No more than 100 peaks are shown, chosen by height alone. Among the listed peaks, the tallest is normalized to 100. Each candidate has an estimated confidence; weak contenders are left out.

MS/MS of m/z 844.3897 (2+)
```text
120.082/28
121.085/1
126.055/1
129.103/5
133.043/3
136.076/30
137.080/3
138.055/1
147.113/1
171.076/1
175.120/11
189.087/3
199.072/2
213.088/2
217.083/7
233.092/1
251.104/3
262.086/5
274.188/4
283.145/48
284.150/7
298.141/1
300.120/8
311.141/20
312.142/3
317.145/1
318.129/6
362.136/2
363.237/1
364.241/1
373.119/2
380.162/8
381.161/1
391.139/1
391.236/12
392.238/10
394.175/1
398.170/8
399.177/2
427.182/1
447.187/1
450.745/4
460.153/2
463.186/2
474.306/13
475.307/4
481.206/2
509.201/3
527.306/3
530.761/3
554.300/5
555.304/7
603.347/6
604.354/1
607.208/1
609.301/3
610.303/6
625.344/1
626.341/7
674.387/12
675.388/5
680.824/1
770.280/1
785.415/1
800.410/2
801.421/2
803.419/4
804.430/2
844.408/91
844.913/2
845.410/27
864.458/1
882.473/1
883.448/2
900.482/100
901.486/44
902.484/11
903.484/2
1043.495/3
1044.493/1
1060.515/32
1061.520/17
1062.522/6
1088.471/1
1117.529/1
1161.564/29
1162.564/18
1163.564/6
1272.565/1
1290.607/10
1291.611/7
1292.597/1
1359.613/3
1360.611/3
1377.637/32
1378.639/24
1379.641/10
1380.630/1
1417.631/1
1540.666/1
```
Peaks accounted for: 175.120 y_1 +R; 274.188 y_2 +V; 474.306 y_4 +SI; 603.347 y_5 +E; 674.387 y_6 +A; 900.482 y_8 +PE; 450.745 y_8++; 1060.515 y_9 +C[+57.0215]; 530.761 y_9++; 1161.564 y_10 +T; 1290.607 y_11 +E; 1377.637 y_12 +S; 311.141 b_2 +FY; 398.170 b_3 +S; 785.415 y_7-H2O; 882.473 y_8-H2O; 883.448 y_8-NH3; 1043.495 y_9-NH3; 1360.611 y_12-NH3; 380.162 b_3-H2O; 509.201 b_4-H2O; 770.280 b_6-H2O; 283.145 a_2; 189.087 internal SE-CO; 199.072 internal SE-H2O; 217.083 internal SE; 233.092 internal YS-H2O; 251.104 internal YS; 262.086 internal TC[+57.0215]; 298.141 internal PEA; 300.120 internal SET-H2O; 318.129 internal SET; 427.182 internal PEAE; 120.082 immonium F; 133.043 immonium C(cam); 136.076 immonium Y; 121.085 immonium F iso1; 137.080 immonium Y iso1; 284.150 a_2 iso1; 312.142 b_2 iso1; 399.177 b_3 iso1; 475.307 y_4 iso1; 604.354 y_5 iso1; 675.388 y_6 iso1; 901.486 y_8 iso1; 902.484 y_8 iso2; 903.484 y_8 iso3; 1044.493 y_9-NH3 iso1; 1061.520 y_9 iso1; 1062.522 y_9 iso2; 1162.564 y_10 iso1; 1163.564 y_10 iso2; 1291.611 y_11 iso1; 1378.639 y_12 iso1; 1379.641 y_12 iso2
Best match: FYSETC[+57.0215]PEAESIVR
Certainty: firm, 99%
PTMs: carbamidomethylation on C6 | Theoretical neutral mass: 1686.7559 Da | Precursor error: +5.3 ppm | Cleavages seen: 10 of 13 | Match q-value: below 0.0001 | Stretches of unproven order: F1-Y2, P7-E8, S11-I12

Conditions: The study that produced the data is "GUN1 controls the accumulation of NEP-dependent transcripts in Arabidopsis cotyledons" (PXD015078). The specimen is from Arabidopsis thaliana. Recorded for this sample: strain: Col-0; genotype: wild type; material: seedlings (cotyledons); treatment: none (no lincomycin); time: 6 days after sowing; extract: soluble protein fraction. Digested with trypsin. Acquisition was done on Q Exactive.